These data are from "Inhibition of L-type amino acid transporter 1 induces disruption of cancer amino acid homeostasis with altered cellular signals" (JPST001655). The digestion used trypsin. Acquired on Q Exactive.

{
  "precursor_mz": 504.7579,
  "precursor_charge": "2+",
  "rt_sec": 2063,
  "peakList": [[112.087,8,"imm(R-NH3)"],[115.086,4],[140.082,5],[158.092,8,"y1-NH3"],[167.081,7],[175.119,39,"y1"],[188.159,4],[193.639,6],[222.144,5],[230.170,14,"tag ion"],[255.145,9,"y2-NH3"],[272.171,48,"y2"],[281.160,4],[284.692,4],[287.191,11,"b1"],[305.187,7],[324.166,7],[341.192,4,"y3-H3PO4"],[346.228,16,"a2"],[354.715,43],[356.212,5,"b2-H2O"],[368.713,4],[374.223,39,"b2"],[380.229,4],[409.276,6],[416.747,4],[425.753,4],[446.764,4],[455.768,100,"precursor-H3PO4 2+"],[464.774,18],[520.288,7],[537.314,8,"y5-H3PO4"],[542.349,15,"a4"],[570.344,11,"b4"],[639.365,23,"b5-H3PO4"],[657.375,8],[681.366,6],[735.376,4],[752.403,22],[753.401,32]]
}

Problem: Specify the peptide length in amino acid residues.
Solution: The peptide has 7 residues.

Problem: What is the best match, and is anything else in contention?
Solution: [TMT6plex]-GSPVS[Phospho]PR
Conf.: high, 99%